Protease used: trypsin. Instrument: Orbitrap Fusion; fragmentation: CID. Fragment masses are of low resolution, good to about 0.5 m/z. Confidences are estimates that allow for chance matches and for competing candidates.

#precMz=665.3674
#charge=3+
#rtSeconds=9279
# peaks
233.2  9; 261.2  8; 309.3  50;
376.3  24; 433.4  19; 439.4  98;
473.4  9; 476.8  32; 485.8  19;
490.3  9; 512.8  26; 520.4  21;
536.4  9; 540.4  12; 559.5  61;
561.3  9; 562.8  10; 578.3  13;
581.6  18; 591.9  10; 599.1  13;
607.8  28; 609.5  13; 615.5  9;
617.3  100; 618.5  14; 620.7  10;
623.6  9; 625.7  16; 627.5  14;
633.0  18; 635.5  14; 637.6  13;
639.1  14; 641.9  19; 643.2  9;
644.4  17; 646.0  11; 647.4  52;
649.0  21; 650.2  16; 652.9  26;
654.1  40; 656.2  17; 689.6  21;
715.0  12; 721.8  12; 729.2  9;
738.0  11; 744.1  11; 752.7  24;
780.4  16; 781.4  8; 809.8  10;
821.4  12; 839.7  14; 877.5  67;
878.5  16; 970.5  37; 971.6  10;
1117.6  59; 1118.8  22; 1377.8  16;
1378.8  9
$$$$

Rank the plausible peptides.
#1 [TMT6plex]-FYVLSMFPYPSGK[TMT6plex] [99%]

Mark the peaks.
y4 2+ at 309.3 | y1 at 376.3 | y2 at 433.4 | y6 2+ at 439.4 | b6-H2O 2+ at 476.8 | b6 2+ at 485.8 | y7 2+ at 512.8 | y3 at 520.4 | b2 at 540.4 | b7 2+ at 559.5 | y8 2+ at 578.3 | b8-H2O 2+ at 599.1 | b8 2+ at 607.8 | y4 at 617.3 | b9 2+ at 689.6 | b10 2+ at 738.0 | y5 at 780.4 | b12 2+ or y12 2+ at 809.8 | b5-H2O at 821.4 | y6 at 877.5 | y6 isotope at 878.5 | b6 at 970.5 | b6 isotope at 971.6 | b7 at 1117.6 | b7 isotope at 1118.8 | b9 at 1377.8 | b9 isotope at 1378.8